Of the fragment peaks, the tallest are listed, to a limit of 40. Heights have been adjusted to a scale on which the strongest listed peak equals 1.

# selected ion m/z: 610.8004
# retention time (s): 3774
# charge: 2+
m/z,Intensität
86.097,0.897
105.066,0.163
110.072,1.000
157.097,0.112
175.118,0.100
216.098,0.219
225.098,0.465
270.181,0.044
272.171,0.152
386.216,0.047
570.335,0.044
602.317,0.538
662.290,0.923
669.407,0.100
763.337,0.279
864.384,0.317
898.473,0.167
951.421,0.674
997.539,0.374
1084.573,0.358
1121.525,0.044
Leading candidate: VGLSTTPC(+57.02)TER - firm, 99%
Mods: carbamidomethylation on C8 | Chemical formula: C49H85N15O19S | Theoretical neutral mass: 1219.5867 Da | Precursor mass error: -0.4 ppm | Cleavages seen: 7 of 10 | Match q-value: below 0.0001 | Source protein: Leucine-responsive regulatory protein (lrp, Q88CB0) | Neutral mass: 1219.586 Da
Labelled peaks:
y1	175.12
y5	662.29
y6	763.34
y7	864.38
y8	951.42
y10	1121.53
b2	157.10
b3	270.18
Imm-L/I	86.10
Probably mixed in: HSVNDVALPNR, charge 2, m/z 611.32; its peaks: b2 225.10, y3 386.22, y5 570.34, y6 669.41, y8 898.47, y9 997.54, y10 1084.57

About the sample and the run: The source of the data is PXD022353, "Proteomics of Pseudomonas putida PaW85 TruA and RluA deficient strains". Sample species: Pseudomonas putida KT2440. For digestion, trypsin was used. The data come from LTQ Orbitrap XL.